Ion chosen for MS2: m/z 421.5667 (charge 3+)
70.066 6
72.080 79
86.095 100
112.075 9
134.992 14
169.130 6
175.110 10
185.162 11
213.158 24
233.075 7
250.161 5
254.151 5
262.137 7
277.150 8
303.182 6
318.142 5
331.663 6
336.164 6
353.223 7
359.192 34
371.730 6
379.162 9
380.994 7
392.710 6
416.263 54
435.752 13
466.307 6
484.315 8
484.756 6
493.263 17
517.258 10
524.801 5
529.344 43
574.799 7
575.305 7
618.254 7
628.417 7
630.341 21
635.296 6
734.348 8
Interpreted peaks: 303.18: y2 +QR, 416.26: y3 +I, 529.34: y4 +I, 628.42: y5 +V, 371.73: y6(2+) +N, 379.16: b4, 734.35: b8, 618.25: b7-17, 72.08: V immonium, 86.10: L/I immonium
Likeliest peptide: AGSYAANVIIQR - secure
Modifications: none; Theoretical neutral mass: 1261.6779 Da; Intensity explained: 52%; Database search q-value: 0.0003; Protein match: Adenosine kinase (L484_013051, W9SI26); Location: 318-329

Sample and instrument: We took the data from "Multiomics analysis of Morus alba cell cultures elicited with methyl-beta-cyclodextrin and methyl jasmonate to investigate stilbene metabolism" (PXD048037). Sample organism: Morus alba. Lyophilized cells washed, phenol protein extraction, methanol/ammonium acetate precipitation, trypsin digestion, C18 cleanup; Agilent 1290 UHPLC with AdvanceBio Peptide mapping column, 3-40% ACN gradient, 6550 iFunnel Q-TOF, Auto MS/MS top 20, label-free. Conditions of this sample: material: suspension culture cells; extract: total protein, phenol extraction, tryptic digest; treatment: control (unelicited); time: 72 h. Peptides were generated by digestion with trypsin. MS/MS on 6550 iFunnel Q-TOF LC/MS, fragmentation by CID.